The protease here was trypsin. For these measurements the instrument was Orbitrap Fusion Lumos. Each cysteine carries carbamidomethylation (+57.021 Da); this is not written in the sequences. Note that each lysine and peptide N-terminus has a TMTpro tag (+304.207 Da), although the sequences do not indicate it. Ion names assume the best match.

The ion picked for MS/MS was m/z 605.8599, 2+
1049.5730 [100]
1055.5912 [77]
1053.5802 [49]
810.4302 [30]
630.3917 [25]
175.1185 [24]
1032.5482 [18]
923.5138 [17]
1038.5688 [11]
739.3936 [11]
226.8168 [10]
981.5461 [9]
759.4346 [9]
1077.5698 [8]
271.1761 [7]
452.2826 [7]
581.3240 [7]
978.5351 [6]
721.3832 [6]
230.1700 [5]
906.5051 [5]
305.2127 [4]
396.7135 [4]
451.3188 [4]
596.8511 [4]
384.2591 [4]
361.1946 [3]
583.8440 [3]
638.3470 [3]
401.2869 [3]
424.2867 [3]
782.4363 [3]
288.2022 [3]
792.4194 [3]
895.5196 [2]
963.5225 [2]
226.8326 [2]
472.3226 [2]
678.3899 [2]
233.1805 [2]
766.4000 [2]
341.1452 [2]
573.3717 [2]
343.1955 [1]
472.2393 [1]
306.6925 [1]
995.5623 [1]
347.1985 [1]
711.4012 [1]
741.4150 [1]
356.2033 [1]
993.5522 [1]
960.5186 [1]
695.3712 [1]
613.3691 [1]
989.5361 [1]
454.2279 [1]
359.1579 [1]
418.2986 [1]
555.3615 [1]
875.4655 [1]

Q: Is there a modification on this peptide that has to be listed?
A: The answer is no.

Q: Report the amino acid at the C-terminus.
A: Arginine, R.

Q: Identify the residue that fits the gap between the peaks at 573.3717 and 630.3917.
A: The match is glycine (G): gap 57.0200, residue mass 57.0215.

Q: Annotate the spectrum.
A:
y1	175.1185
y2	288.2022
y3	401.2869
y4	472.3226
y5	573.3717
y6	630.3917
y7	759.4346
b1	452.2826
b2	581.3240
b3	638.3470
b4	739.3936
b5	810.4302
b6	923.5138
y2-NH3	271.1761
y3-NH3	384.2591
y5-H2O	555.3615
y6-NH3	613.3691
y6-H2O 2+	306.6925
b4-H2O	721.3832
b5-H2O	792.4194
a1	424.2867
a4	711.4012
a5	782.4363
a6	895.5196
precursor-H2O 2+	596.8511
internal GTAL	343.1955
internal EGTA	359.1579
intact tag	305.2127

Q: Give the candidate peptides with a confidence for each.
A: FEGTALLR (confidence 99%)

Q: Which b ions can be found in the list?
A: b1, b2, b3, b4, b5 and b6.

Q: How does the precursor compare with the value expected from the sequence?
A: The mass error is +0.9 ppm, as the calculated m/z is 605.8594.